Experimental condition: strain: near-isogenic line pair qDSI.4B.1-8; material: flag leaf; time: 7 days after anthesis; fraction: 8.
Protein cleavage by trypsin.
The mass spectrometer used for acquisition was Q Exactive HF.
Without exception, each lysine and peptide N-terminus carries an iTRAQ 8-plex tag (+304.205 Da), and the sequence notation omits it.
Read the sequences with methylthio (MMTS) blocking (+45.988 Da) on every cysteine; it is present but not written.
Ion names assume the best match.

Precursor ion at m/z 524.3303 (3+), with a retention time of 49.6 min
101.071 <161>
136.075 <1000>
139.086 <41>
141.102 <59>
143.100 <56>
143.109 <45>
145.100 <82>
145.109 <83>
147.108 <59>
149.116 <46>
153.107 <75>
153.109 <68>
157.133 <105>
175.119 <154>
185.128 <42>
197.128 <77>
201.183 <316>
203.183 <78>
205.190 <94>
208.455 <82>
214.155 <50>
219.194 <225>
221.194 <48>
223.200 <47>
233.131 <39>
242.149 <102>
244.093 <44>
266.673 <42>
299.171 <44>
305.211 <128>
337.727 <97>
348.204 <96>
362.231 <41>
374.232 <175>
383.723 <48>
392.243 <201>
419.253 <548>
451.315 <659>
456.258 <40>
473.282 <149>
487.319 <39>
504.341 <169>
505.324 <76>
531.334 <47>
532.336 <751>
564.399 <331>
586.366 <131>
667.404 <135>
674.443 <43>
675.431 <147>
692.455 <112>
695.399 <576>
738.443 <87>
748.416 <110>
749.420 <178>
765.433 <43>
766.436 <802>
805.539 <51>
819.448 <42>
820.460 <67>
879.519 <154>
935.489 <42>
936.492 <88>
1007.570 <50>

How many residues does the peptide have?
A total of 8 residues.

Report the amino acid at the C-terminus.
K (lysine).

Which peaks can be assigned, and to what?
451.315 → y1 +K
564.399 → y2 +L
692.455 → y3 +Q
805.539 → y4 +I
419.253 → b1 +N
532.336 → b2 +L
695.399 → b3 +Y
766.436 → b4 +A
879.519 → b5 +I
1007.570 → b6 +Q
674.443 → y3-H2O
675.431 → y3-NH3
504.341 → a2
667.404 → a3
738.443 → a4
157.133 → internal AI-CO
185.128 → internal AI
214.155 → internal IQ-CO
242.149 → internal IQ
101.071 → immonium Q
136.075 → immonium Y
305.211 → tag ion

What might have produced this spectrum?
NLYAIQLK
Certainty: 0.99

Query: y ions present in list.
y1, y2, y3 and y4.

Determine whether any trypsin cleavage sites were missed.
The peptide contains none.

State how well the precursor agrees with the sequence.
theoretical_mz=524.3307; error=-0.8 ppm.

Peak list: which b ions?
b1, b2, b3, b4, b5 and b6.